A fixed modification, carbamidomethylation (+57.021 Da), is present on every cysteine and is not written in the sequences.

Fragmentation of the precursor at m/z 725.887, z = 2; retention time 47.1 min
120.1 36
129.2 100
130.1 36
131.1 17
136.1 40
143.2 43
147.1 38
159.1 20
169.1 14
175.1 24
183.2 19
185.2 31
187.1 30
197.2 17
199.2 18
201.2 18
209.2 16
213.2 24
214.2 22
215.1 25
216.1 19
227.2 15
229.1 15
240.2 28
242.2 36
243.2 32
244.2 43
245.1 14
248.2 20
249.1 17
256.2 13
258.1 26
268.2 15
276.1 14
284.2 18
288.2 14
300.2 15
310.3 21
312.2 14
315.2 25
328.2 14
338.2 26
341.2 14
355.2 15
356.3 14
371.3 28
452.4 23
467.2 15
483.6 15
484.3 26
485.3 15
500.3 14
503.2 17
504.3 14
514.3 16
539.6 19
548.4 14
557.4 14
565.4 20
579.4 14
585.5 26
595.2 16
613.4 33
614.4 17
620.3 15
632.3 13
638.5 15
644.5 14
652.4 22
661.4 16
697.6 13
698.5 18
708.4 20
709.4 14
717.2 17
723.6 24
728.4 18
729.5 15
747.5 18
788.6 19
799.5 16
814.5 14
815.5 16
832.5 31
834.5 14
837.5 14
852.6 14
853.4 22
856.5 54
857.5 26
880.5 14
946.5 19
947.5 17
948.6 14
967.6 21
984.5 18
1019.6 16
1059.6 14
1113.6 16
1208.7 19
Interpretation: [-17.0265]-QLIEQGAYIHAPK [very high, 99%]
Modifications: cyclisation to pyroglutamate on the N-terminus | Formula: C67H103N17O19 | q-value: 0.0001 | Precursor neutral mass: 1449.759 Da | Residues the ladder does not order: Q1-I3
Peak annotations: 129.2 y1-H2O | 136.1 Y immonium | 147.1 y1 | 197.2 a2 | 227.2 y2-NH3 | 244.2 y2 | 310.3 a3 | 315.2 y3 | 338.2 b3 | 452.4 y4 | 467.2 b4 | 557.4 y10++ | 565.4 y5 | 595.2 b5 | 652.4 b6 | 717.2 precursor-H2O++ | 728.4 y6 | 799.5 y7 | 856.5 y8 | 857.5 y8 isotope | 984.5 y9 | 1113.6 y10 | 1208.7 y11-H2O

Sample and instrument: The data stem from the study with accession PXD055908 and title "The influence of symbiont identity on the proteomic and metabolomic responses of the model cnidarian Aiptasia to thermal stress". The sample material stems from Exaiptasia diaphana. Sample conditions: material: host tissue fraction (symbionts removed). Proteins were digested with trypsin. These are HCD spectra acquired on Orbitrap Fusion Lumos. Fragment tolerance: 0.5 m/z.